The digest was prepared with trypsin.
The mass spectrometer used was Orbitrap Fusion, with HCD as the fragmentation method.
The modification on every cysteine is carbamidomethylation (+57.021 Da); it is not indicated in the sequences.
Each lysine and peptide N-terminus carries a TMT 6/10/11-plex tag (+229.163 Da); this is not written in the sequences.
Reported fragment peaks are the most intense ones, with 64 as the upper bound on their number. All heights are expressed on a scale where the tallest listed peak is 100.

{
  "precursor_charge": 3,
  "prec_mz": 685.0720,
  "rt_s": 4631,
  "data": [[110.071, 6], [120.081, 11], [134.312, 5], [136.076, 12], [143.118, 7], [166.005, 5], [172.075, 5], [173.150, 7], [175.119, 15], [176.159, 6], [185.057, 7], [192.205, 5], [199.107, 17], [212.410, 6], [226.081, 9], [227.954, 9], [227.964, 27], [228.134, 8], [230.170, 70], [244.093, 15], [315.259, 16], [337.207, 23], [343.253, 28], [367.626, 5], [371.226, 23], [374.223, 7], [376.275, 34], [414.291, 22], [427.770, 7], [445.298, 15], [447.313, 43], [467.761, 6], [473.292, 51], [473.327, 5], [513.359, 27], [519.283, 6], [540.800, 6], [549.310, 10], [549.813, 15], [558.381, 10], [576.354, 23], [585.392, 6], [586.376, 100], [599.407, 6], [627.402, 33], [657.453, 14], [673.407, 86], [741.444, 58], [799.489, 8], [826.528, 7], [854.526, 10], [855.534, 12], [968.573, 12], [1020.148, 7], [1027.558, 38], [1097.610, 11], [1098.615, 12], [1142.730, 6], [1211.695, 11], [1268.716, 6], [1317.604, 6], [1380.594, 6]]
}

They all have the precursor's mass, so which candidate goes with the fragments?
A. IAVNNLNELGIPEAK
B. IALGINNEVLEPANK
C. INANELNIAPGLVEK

A = IAVNNLNELGIPEAK. Ion matches (b and y): 13 for A, 3 for B and 2 for C.

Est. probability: 99%
Fragment assignments:
- 230.17: cleaved tag
- 315.26: a1
- 337.21: y4 2+
- 343.25: b1
- 376.28: y1
- 414.29: b2
- 447.31: y2
- 513.36: b3
- 576.35: y3
- 599.41: a4
- 627.40: b4
- 673.41: y4
- 741.44: b5
- 826.53: a6
- 854.53: b6
- 968.57: b7
- 1097.61: b8
- 1098.62: b8 isotope